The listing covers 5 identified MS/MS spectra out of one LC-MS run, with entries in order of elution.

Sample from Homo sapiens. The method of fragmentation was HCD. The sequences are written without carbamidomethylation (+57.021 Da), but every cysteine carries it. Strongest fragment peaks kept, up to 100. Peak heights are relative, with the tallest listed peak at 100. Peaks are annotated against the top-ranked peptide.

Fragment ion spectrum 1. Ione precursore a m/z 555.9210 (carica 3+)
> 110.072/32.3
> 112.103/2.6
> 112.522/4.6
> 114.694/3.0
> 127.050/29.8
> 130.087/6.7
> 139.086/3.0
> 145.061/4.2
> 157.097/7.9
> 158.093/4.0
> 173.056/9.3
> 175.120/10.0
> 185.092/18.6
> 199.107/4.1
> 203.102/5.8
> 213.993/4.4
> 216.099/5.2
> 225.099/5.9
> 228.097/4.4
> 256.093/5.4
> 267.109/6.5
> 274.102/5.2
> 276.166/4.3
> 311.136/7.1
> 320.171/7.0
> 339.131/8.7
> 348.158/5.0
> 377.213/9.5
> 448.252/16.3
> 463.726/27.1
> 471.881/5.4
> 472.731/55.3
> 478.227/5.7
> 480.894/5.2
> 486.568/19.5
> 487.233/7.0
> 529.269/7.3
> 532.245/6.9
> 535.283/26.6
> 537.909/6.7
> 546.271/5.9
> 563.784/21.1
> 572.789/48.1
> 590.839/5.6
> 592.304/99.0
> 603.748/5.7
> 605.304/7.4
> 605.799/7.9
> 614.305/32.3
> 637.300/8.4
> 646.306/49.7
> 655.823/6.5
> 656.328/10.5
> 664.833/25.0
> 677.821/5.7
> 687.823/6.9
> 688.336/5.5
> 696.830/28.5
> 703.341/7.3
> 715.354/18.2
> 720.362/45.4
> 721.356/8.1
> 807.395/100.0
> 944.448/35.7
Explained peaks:
ion	m/z
y1 +R	175.120
y2 +T	276.166
y3 +T	377.213
y4 +A	448.252
y5 +S	535.283
y6 +G	592.304
y7 +Q	720.362
y8 +S	807.395
y9 +H	944.448
y9^2	472.731
y10^2 +L	529.269
y11^2 +S	572.789
y12^2 +M[Oxidation]	646.306
y13^2 +T	696.830
b2 +GD	173.056
b3 +T	274.102
y1-NH3	158.093
y7-NH3	703.341
y9-H2O^2	463.726
y11-H2O^2	563.784
y12-CH4SO^2	614.305
y12-H2O^2	637.300
y13-CH4SO^2	664.833
y13-H2O^2	687.823
b3-H2O	256.093
a2	145.061
TT-H2O internal	185.092
TT internal	203.102
SQ internal	216.099
HS internal	225.099
M[Oxidation]SL internal	348.158
H immonium	110.072
First choice: GDTTM[Oxidation]SLHSQGSATTR - 0.99
Matched intensity: 76%
Backbone bonds with an ion: 14 of 15
Precursor neutral mass: 1664.741 Da

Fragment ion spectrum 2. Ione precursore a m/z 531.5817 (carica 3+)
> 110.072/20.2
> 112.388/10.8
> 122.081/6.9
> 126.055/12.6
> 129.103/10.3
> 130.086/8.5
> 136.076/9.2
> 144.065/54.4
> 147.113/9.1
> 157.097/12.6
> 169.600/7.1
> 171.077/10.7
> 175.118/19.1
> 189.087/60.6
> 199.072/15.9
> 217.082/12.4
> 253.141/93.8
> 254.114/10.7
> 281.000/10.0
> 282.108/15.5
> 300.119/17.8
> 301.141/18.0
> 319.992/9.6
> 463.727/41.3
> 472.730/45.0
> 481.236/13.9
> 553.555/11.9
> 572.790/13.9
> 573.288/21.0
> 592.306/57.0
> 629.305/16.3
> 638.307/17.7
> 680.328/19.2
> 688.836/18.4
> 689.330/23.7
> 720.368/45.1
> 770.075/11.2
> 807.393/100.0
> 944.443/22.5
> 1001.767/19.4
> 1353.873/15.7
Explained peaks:
ion	m/z
y1 +R	175.118
y6	592.306
y7 +Q	720.368
y8 +S	807.393
y9 +H	944.443
y9^2	472.730
y11^2 +SL	572.790
y12^2 +M	638.307
y13^2 +T	688.836
b2 +DT	217.082
y9-H2O^2	463.727
y12-H2O^2	629.305
y13-NH3^2	680.328
b2-H2O	199.072
b3-H2O	300.119
a2	189.087
H immonium	110.072
First choice: DTTMSLHSQGSATTR - 0.99
Matched intensity: 56%
Backbone bonds with an ion: 8 of 14
Precursor neutral mass: 1591.723 Da

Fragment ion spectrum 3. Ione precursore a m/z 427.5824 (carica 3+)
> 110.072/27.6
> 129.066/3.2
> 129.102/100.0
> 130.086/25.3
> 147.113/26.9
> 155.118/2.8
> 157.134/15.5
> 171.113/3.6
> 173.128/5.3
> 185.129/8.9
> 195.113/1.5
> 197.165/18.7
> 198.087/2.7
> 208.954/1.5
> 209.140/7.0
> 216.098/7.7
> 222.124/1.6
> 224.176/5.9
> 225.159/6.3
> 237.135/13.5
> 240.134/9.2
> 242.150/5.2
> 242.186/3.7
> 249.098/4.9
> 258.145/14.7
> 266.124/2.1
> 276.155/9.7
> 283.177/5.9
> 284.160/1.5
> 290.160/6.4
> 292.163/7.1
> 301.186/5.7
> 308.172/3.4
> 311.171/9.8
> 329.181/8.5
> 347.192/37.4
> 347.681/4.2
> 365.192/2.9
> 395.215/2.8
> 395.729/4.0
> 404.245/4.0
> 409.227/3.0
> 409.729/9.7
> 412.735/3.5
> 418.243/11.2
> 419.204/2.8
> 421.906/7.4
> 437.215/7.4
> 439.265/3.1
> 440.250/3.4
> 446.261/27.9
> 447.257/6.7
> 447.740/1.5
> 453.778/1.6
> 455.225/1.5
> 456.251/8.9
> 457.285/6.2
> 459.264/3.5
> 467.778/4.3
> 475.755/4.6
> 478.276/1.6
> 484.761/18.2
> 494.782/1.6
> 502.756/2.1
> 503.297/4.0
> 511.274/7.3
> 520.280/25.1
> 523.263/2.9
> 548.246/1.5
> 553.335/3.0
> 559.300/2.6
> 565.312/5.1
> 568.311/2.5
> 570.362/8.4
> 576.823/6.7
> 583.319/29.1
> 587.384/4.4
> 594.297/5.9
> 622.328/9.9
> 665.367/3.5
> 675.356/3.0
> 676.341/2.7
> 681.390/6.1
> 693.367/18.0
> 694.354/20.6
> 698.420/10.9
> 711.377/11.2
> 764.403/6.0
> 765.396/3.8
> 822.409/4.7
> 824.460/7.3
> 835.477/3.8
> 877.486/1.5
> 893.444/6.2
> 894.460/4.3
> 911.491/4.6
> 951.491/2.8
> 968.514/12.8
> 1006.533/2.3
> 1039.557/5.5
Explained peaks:
ion	m/z
y1 +K	147.113
y2 +E	276.155
y3 +A	347.192
y4 +V	446.261
y5 +H	583.319
y5^2	292.163
y6 +Q	711.377
y7 +L	824.460
y7^2	412.735
y8 +S	911.491
y8^2	456.251
y9 +G	968.514
y9^2	484.761
y10 +A	1039.557
y10^2	520.280
y11^2 +L	576.823
b2 +KL	242.186
b6	570.362
b7 +Q	698.420
b8 +H	835.477
b8^2	418.243
b9^2 +V	467.778
b10^2 +A	503.297
y1-H2O	129.102
y1-NH3	130.086
y2-H2O	258.145
y3-H2O	329.181
y5-H2O	565.312
y6-H2O	693.367
y6-NH3	694.354
y6-NH3^2	347.681
y8-NH3	894.460
y8-NH3^2	447.740
y9-NH3	951.491
y9-H2O^2	475.755
y10-H2O^2	511.274
y11-NH3^2	568.311
b2-H2O	224.176
b2-NH3	225.159
b5-H2O	439.265
b5-NH3	440.250
b6-NH3	553.335
b7-NH3	681.390
b8-NH3^2	409.729
b9-NH3^2	459.264
b10-NH3^2	494.782
b11-NH3^2	559.300
prec-NH3^3	421.906
AG internal	129.066
LA-CO internal	157.134
VA internal	171.113
LA internal	185.129
AGS-H2O internal	198.087
HV-CO internal	209.140
AGS internal	216.098
HV internal	237.135
LQ internal	242.150
QH internal	266.124
HVA internal	308.172
QHV internal	365.192
HVAE internal	437.215
LQHV internal	478.276
H immonium	110.072
First choice: KLAGSLQHVAEK - 0.99
Matched intensity: 80%
Backbone bonds with an ion: 11 of 11
Precursor neutral mass: 1279.725 Da

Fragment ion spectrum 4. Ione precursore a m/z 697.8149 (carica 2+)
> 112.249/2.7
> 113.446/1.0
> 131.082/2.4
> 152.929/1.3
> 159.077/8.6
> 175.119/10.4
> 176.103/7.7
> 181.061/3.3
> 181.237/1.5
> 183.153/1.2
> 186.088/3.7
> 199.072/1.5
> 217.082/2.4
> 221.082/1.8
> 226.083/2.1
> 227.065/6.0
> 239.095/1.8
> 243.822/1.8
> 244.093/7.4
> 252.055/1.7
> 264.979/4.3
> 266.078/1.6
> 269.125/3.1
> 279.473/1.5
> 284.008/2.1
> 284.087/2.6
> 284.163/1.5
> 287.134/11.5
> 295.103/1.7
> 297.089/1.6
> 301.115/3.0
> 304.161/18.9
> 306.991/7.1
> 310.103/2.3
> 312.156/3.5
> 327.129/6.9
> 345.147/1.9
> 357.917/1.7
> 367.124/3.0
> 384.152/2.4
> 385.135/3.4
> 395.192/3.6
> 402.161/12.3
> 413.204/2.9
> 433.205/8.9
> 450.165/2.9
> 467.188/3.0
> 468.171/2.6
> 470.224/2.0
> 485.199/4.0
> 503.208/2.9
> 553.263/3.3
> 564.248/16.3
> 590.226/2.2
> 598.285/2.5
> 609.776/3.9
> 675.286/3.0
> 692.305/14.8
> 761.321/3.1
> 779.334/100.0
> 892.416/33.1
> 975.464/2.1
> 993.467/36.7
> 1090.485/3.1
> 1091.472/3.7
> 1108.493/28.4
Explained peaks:
ion	m/z
y1 +R	175.119
y2 +E	304.161
y3 +E	433.205
y4 +M	564.248
y5 +Q	692.305
y6 +S	779.334
y7 +I	892.416
y8 +T	993.467
y9 +D	1108.493
b2 +TG	159.077
b3 +Q	287.134
b4 +D	402.161
b5 +T	503.208
b10	1091.472
y5-NH3	675.286
y6-H2O	761.321
y8-H2O	975.464
y9-H2O	1090.485
y10-H2O^2	609.776
b3-H2O	269.125
b4-H2O	384.152
b4-NH3	385.135
b5-H2O	485.199
b6-H2O	598.285
a2	131.082
GQ internal	186.088
DT-H2O internal	199.072
DT internal	217.082
QD internal	244.093
GQD internal	301.115
First choice: TGQDTISQMEER - 0.99
Matched intensity: 78%
Backbone bonds with an ion: 10 of 11
Precursor neutral mass: 1393.615 Da

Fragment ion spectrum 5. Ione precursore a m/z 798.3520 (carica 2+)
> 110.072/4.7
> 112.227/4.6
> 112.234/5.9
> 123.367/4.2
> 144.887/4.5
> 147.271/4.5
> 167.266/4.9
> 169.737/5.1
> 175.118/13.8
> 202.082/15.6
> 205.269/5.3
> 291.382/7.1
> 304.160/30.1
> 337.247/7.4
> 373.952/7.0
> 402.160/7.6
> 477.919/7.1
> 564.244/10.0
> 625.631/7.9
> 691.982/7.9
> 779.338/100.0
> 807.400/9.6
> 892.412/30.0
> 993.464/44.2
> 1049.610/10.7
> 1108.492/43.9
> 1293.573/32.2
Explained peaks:
ion	m/z
y1 +R	175.118
y2 +E	304.160
y4 +ME	564.244
y6 +SQ	779.338
y7 +I	892.412
y8 +T	993.464
y9 +D	1108.492
y11 +GQ	1293.573
b2 +SN	202.082
TGQD internal	402.160
First choice: SNTGQDTISQMEER - 0.99
Matched intensity: 75%
Backbone bonds with an ion: 9 of 13
Precursor neutral mass: 1594.689 Da